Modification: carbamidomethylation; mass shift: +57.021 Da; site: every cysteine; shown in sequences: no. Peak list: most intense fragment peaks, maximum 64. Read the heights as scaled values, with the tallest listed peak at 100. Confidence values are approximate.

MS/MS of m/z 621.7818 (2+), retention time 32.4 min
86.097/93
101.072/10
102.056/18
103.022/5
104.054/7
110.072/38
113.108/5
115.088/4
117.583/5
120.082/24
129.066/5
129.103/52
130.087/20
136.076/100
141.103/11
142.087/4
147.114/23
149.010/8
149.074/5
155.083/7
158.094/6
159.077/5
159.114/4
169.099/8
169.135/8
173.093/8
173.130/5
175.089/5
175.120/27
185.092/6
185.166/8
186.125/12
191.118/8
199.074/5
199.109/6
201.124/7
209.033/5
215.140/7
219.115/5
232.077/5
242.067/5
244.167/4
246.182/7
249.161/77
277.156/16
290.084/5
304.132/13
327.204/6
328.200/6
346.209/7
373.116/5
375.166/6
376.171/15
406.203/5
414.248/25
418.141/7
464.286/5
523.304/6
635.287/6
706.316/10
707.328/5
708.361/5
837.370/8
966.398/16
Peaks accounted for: 147.114 y1, 346.209 y3, 635.287 y5, 706.316 y6, 837.370 y7, 966.398 y8, 277.156 b2, 406.203 b3, 129.103 y1-H2O, 130.087 y1-NH3, 201.124 y2-NH3, 328.200 y3-H2O, 249.161 a2, 232.077 int AC, 290.084 int CE, 418.141 int CEQ, 86.097 immonium L/I, 101.072 immonium Q, 102.056 immonium E, 104.054 immonium M, 136.076 immonium Y
Proposed peptide: YIEMACEQAK
How sure: firm, 99%
PTMs: only the fixed ones; Molecular formula: C52H83N13O18S2; Theoretical neutral mass: 1241.5420 Da; Error: +5.6 ppm; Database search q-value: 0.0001; Observed mass: 1241.549 Da; Residues the ladder does not order: Y1-I2, C6-E7, Q8-A9

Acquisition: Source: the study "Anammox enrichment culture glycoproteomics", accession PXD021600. The study covers Candidatus Kuenenia stuttgartensis and Candidatus Brocadia sapporoensis. Conditions of this sample: material: enrichment culture biomass. Proteolysis was carried out with trypsin. MS instrument: Q Exactive | fragmentation: HCD.